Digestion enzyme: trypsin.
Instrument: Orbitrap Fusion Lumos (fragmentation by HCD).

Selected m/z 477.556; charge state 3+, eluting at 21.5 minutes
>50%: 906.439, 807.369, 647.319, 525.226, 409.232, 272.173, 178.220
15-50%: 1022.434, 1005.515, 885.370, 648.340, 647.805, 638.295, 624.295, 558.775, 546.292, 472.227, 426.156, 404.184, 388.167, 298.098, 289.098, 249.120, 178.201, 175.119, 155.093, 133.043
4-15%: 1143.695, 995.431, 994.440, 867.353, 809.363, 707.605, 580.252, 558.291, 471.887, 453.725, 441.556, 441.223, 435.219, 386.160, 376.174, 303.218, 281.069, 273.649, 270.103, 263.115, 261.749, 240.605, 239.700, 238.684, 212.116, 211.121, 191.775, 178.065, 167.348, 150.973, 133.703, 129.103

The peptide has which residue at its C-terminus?
Arginine, R.

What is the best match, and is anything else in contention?
HC[+57.0215]QVVC[+57.0215]THHPR, 0.99

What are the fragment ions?
mz,ion
272.173,y2
409.232,y3
807.369,y6
906.439,y7
525.226,b4
546.292,y4
298.098,b2
624.295,b5
289.098,int(C[+57.0215]Q)
133.043,imm(C(cam))
175.119,y1
404.184,y6++
638.295,y10-H2O++
426.156,b3
388.167,int(C[+57.0215]QV)
885.370,b7
558.775,y9-NH3++
1005.515,y8
1022.434,b8
273.649,y4++
580.252,b9++
994.440,a8
471.887,precursor-NH3+++
270.103,a2
376.174,int(THH)
453.725,y7++
263.115,b4++

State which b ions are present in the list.
b2, b3, b4, b5, b7, b8 and b9.

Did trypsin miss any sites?
No, none.